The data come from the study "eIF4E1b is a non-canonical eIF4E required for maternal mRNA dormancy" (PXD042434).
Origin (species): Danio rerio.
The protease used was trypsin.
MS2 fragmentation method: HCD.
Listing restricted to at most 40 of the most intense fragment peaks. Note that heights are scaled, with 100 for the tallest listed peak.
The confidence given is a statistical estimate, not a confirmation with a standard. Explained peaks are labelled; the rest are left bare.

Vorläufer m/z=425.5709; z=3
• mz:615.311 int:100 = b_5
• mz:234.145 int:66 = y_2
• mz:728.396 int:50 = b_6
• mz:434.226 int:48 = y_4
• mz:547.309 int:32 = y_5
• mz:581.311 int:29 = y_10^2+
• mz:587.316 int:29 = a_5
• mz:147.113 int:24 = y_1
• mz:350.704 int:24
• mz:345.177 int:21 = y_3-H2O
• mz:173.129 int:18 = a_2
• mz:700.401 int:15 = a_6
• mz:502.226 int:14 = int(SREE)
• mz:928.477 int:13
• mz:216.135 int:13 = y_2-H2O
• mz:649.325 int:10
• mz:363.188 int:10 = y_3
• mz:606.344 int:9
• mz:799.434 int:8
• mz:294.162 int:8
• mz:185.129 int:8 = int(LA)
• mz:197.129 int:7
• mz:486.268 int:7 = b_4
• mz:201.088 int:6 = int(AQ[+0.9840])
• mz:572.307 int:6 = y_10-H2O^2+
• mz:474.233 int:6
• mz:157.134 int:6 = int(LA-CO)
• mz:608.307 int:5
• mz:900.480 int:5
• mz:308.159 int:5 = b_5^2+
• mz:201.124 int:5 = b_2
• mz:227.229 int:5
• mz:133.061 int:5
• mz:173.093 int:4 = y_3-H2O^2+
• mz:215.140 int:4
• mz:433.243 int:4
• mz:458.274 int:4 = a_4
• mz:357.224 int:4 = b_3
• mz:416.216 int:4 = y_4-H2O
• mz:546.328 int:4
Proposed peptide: LSREEILAQ[+0.9840]SK, 0.99
Modified residues: deamidation on Q9; Monoisotopic mass: 1273.6878 Da; Cleavages seen: 10 of 10; Species: Danio rerio; Residues the ladder does not order: none